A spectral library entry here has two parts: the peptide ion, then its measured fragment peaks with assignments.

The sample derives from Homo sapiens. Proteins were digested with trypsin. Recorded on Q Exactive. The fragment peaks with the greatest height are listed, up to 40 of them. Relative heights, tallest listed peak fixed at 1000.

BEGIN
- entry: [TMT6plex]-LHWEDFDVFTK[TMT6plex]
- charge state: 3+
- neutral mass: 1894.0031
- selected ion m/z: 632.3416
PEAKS
110.072; 141 [imm(H)]
120.081; 440 [imm(F)]
159.092; 654 [imm(W)]
170.052; 40
178.244; 208
187.108; 42
226.663; 61
230.170; 466 [tag ion]
235.108; 56 [DF-CO internal]
240.661; 59 [b(2)++]
263.103; 66 [DF internal]
315.260; 114 [a(1)+]
316.130; 47 [WE internal]
343.254; 347 [b(1)+]
376.276; 458 [y(1)+]
378.129; 45 [DFD internal]
389.198; 83
414.129; 73
431.156; 43 [WED internal]
452.319; 177 [a(2)+]
475.247; 57
477.324; 737 [y(2)+]
480.313; 1000 [b(2)+]
503.241; 126
604.289; 226
606.382; 52 [y(3)-H2O+]
624.391; 665 [y(3)+]
638.396; 109 [a(3)+]
666.391; 383 [b(3)+]
723.459; 156 [y(4)+]
767.440; 100 [a(4)+]
795.435; 396 [b(4)+]
830.308; 41
838.486; 99 [y(5)+]
892.450; 52 [b(5)-H2O+]
910.462; 884 [b(5)+]
1029.535; 100 [a(6)+]
1057.533; 68 [b(6)+]
1154.546; 72 [b(7)-H2O+]
1172.557; 663 [b(7)+]
END
Certainty: secure

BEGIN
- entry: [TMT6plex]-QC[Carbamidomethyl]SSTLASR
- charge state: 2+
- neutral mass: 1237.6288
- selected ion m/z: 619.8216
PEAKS
112.087; 134 [imm(R-NH3)]
116.071; 122
158.092; 296 [y(1)-NH3+]
175.118; 821 [y(1)+]
178.250; 635
186.152; 127
188.159; 116
230.170; 876 [tag ion]
245.125; 206 [y(2)-NH3+]
247.196; 118
248.640; 155
262.151; 124 [y(2)+]
316.162; 149 [y(3)-NH3+]
330.234; 301 [a(1)+]
358.229; 418 [b(1)+]
388.185; 119
418.140; 144
490.264; 128 [a(2)+]
518.259; 181 [b(2)+]
547.321; 131 [y(5)+]
577.295; 157 [a(3)+]
605.289; 211 [b(3)+]
610.814; 139 [precursor-H2O++]
664.328; 143 [a(4)+]
674.313; 204 [b(4)-H2O+]
692.322; 483 [b(4)+]
721.382; 182 [y(7)+]
749.346; 152
765.376; 259 [a(5)+]
775.360; 387 [b(5)-H2O+]
793.372; 819 [b(5)+]
878.459; 129 [a(6)+]
881.415; 262 [y(8)+]
906.456; 296 [b(6)+]
977.487; 181 [b(7)+]
1009.471; 199
1063.498; 131
1080.508; 229
1081.510; 1000
1083.520; 765
END
Certainty: secure

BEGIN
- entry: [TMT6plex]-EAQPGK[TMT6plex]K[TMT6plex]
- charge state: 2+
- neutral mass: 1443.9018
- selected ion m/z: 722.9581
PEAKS
132.141; 29
157.132; 32
158.137; 118
176.159; 103
188.160; 111
230.170; 649 [tag ion]
248.180; 29
331.218; 153 [a(1)+]
359.213; 331 [b(1)+]
376.276; 150 [y(1)+]
402.256; 77 [a(2)+]
430.250; 313 [b(2)+]
447.276; 68
512.340; 29 [PGK[TMT6plex] internal]
530.309; 133 [a(3)+]
543.856; 123 [y(6)++]
558.308; 465 [b(3)+]
635.381; 39
658.444; 46
674.917; 38
712.460; 32
729.488; 189
733.533; 52 [y(2)+]
790.552; 73 [y(3)+]
840.510; 42
887.607; 1000 [y(4)+]
928.583; 32
929.564; 39
997.651; 65
1015.665; 38 [y(5)+]
1069.640; 90 [b(6)+]
1086.701; 163 [y(6)+]
1087.651; 84
1087.675; 46
1128.670; 54
1130.654; 42
1215.744; 123
1269.757; 106
1286.786; 723
1426.904; 42
END
Certainty: secure

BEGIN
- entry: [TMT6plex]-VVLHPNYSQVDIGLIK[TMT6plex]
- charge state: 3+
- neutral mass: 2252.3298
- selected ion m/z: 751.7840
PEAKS
110.071; 411 [imm(H)]
132.142; 38
136.076; 64 [imm(Y)]
167.081; 105
176.160; 42
184.108; 148 [PN-CO internal]
188.160; 39
201.123; 42
212.103; 480 [PN internal]
216.098; 62 [SQ internal]
230.170; 455 [tag ion]
250.118; 53
286.140; 66 [DIG internal]
301.243; 164 [a(1)+]
329.238; 430 [b(1)+]
330.145; 56
347.171; 58
375.166; 125 [PNY internal]
376.275; 471 [y(1)+]
400.312; 89 [a(2)+]
427.161; 39
428.306; 809 [b(2)+]
444.187; 66
462.198; 49 [PNYS internal]
489.359; 248 [y(2)+]
513.395; 95 [a(3)+]
541.390; 1000 [b(3)+]
602.443; 70 [y(3)+]
650.454; 244 [a(4)+]
659.464; 248 [y(4)+]
678.449; 582 [b(4)+]
772.548; 90 [y(5)+]
844.523; 44
861.550; 101 [a(6)+]
887.575; 74 [y(6)+]
889.544; 254 [b(6)+]
1024.613; 89 [a(7)+]
1052.609; 68 [b(7)+]
1121.629; 78 [b(8)-H2O+]
1139.642; 48 [b(8)+]
END
Certainty: secure

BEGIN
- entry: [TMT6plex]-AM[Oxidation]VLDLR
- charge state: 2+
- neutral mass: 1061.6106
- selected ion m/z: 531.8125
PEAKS
102.055; 21
110.071; 125
112.087; 27 [imm(R-NH3)]
120.081; 70
136.076; 39
156.113; 29
158.093; 53 [y(1)-NH3+]
175.119; 191 [y(1)+]
212.934; 36
230.170; 201 [tag ion]
271.177; 87 [y(2)-NH3+]
273.213; 77 [a(1)+]
288.203; 1000 [y(2)+]
301.207; 94 [b(1)+]
367.229; 53
376.276; 68
384.245; 88 [b(2)-CH4SO+]
429.303; 141
432.230; 25
448.243; 32 [b(2)+]
455.318; 26
456.975; 23
457.240; 94
464.774; 41
471.997; 44
478.791; 34
483.313; 93 [b(3)-CH4SO+]
519.317; 21 [a(3)+]
547.311; 27 [b(3)+]
596.397; 65 [b(4)-CH4SO+]
639.440; 25
641.347; 26
692.347; 25
698.418; 30 [y(6)-CH4SO+]
711.424; 643 [b(5)-CH4SO+]
769.458; 32
775.422; 79 [b(5)+]
840.492; 40
843.504; 98
998.620; 300
END
Certainty: secure